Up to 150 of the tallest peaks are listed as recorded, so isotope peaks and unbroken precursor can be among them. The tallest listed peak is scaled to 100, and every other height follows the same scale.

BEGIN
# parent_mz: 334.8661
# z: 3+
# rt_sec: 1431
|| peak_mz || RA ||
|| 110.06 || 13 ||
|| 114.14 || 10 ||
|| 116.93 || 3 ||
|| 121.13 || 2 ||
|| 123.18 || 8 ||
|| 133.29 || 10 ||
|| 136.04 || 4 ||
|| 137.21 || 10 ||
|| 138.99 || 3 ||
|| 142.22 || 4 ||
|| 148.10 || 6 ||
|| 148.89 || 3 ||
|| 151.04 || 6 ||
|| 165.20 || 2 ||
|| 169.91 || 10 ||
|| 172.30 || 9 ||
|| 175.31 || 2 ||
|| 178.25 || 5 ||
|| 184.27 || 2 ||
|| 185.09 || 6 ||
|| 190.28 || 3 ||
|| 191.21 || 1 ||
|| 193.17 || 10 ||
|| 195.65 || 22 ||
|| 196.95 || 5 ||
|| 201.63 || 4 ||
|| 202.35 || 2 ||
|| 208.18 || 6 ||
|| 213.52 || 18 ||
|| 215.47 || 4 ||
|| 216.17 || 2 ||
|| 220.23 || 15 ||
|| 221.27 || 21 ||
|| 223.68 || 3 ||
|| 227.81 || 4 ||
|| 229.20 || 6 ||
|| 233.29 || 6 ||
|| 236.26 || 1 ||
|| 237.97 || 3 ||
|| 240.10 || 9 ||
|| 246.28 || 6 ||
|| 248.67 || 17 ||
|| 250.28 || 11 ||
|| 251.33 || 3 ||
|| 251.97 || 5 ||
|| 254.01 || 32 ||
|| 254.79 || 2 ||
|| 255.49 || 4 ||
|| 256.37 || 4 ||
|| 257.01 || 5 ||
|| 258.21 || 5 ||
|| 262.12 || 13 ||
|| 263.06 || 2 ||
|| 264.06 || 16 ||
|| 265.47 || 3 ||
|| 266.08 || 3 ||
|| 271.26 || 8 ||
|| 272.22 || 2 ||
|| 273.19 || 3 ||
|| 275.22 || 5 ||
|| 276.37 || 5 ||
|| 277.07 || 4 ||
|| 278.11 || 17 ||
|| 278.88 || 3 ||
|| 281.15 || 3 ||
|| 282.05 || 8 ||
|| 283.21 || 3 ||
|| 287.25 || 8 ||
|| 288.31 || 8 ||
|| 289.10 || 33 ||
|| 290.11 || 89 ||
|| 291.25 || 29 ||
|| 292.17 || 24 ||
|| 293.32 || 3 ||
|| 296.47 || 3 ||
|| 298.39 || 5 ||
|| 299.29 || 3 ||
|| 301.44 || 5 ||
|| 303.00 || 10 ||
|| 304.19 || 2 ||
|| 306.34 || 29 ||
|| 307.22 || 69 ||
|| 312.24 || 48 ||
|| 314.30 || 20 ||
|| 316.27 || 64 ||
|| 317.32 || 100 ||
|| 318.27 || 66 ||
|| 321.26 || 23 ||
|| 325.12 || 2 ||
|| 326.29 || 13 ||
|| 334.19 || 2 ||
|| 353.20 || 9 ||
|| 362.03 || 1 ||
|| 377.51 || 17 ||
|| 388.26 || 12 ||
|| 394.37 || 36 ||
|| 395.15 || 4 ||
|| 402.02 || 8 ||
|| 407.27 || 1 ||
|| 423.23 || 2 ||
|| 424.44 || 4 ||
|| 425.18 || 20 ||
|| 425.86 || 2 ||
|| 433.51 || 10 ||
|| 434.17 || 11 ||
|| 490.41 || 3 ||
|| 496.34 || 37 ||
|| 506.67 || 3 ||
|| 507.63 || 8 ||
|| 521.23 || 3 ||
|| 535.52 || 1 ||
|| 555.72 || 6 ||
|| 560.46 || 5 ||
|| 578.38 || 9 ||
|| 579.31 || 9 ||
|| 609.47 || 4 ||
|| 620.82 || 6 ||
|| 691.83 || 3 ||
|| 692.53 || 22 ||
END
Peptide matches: {"HE[Methyl]LIALHR": 0.90}
Modifications: methylation on E2
Chemical formula: C45H75N15O11
Order not fixed by the main ion series: H7-R8
Interpreted peaks: y2 at 312.24, y3 at 425.18, y4 at 496.34, y4(2+) at 248.67, y5 at 609.47, y7(2+) at 433.51, b2 at 281.15, b3 at 394.37, b4(2+) at 254.01, b5 at 578.38, b5(2+) at 290.11, imm H at 110.06

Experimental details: Biological source: Verticillium longisporum. Sample conditions: strain: Vl43; material: culture supernatant (exoproteome); medium: simulated xylem medium; time: 4 days in test medium after 4 days pre-culture. Cleaved with trypsin. The spectra come from LTQ Orbitrap Velos, and fragmentation was by CID. Expect fragment mass errors of up to 0.5 m/z.